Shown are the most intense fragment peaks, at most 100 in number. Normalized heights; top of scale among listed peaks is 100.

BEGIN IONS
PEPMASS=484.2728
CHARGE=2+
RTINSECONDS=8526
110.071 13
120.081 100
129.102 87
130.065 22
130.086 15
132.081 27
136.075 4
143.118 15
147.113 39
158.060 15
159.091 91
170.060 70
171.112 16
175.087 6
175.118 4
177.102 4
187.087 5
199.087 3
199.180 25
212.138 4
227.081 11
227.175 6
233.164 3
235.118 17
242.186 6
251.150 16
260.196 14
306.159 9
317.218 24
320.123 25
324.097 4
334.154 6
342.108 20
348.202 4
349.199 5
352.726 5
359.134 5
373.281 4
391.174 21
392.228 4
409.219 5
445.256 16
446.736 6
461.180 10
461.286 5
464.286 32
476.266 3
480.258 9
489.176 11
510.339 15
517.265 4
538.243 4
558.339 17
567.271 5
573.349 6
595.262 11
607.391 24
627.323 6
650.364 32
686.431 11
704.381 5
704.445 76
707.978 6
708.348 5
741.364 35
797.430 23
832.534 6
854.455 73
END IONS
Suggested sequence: LGFWFGIK
Reliability: 99%
Next best: none
Formula: C51H70N10O9
Calculated mass: 966.5327 Da
Precursor error: -1.7 ppm
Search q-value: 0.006
Precursor neutral mass: 966.531 Da
Peak assignments: {"y1": 147.113, "y2": 260.196, "y3": 317.218, "y4": 464.286, "y5": 650.364, "y6": 797.430, "y7": 854.455, "b2": 171.112, "b6": 708.348, "y1-18": 129.102, "y1-17": 130.086, "y2-18": 242.186, "a2": 143.118, "GFW internal": 391.174, "GFWF internal": 538.243, "Imm-F": 120.081, "Imm-W": 159.091}

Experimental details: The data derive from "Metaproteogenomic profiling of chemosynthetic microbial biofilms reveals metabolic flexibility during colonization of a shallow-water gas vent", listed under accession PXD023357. Sample conditions: organism: microbial mat metagenome (Epsilon- and Gammaproteobacteria); material: filamentous microbial biofilm; setting: shallow-water marine gas vent, about 3 m depth; extract: total protein, Laemmli buffer and urea, in-gel trypsin digest; method: label-free nanoLC-MS/MS, C18, Q Exactive HF, data-dependent acquisition. Enzymatic digestion was performed using trypsin.